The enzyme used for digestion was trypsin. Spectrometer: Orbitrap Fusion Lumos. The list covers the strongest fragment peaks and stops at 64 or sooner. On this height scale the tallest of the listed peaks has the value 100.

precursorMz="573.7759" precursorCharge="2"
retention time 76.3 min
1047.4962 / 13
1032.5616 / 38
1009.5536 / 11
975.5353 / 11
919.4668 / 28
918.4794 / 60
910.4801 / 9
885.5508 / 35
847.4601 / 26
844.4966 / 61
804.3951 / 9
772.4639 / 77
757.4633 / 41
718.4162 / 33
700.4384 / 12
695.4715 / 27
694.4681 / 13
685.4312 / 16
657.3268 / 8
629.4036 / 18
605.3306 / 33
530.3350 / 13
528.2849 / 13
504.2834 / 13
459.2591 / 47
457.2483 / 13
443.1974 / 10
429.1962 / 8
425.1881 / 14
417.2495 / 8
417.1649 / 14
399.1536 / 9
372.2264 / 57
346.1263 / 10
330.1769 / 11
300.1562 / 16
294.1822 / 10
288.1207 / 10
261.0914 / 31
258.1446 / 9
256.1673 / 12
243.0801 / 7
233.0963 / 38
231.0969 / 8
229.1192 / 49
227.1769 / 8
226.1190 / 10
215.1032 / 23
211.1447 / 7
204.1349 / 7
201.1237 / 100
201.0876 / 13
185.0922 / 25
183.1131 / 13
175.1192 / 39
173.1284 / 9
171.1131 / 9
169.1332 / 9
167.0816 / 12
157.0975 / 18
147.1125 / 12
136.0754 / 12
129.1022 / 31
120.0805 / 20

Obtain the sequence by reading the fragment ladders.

Precursor m/z 573.7759, charge 2+, neutral mass 1145.537 Da.

From a start of water plus a proton (19.018), the y ions read from the C-terminal end:
y1 147.1125: +128.0947 = K
y2 294.1822: +147.0697 = F
y3 457.2483: +163.0661 = Y
y4 528.2849: +71.0366 = A
y5 657.3268: +129.0419 = E
y6 804.3951: +147.0683 = F
Delta (MH+ - last y): 342.15 = a gap, left open

The steps fix <gap 342.15>FEAYFK, where a mass stands for residues that they leave open.

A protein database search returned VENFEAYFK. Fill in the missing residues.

- VEN: calculated 342.154, observed 342.15
Whole peptide: calculated 1145.539 Da, measured 1145.537.

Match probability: 0.99
Fragment matches: 120.0805 = immonium F, 129.1022 = y1-H2O, 136.0754 = immonium Y, 147.1125 = y1, 201.1237 = a2, 229.1192 = b2, 294.1822 = y2, 457.2483 = y3, 528.2849 = y4, 657.3268 = y5, 804.3951 = y6
Further peaks fit a co-eluting peptide: EMISLLSPQK (2+), giving 261.0914 = b2, 372.2264 = y3, 459.2591 = y4, 685.4312 = y6, 772.4639 = y7